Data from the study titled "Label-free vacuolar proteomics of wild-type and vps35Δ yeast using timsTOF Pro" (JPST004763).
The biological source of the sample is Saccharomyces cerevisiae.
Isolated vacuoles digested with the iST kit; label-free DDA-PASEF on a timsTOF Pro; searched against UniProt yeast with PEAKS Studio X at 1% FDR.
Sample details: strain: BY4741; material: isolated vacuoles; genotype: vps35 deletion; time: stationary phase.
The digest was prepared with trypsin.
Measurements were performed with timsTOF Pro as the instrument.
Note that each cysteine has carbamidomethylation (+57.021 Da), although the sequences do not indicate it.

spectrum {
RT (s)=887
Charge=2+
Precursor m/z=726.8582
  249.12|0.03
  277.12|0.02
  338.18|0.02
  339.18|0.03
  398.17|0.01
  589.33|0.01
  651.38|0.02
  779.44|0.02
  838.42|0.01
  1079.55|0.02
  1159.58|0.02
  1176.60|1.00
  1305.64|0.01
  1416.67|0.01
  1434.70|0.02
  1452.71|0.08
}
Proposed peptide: FEPGDQQSLIYR - 99%
Formula: C65H97N17O21 | Calculated mass: 1451.7045 Da | Precursor mass error: -1.8 ppm | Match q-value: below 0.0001 | Species: Saccharomyces cerevisiae | Observed mass: 1451.702 Da | Residues the ladder does not order: G4-Q6, S8-I10, Y11-R12
Assigned peaks: a2 (249.12), b2 (277.12), y2 (338.18), internal PGDQ (398.17), y5 (651.38), y6 (779.44), y9 (1079.55), y10-NH3 (1159.58), y10 (1176.60), y11 (1305.64), prec (1452.71)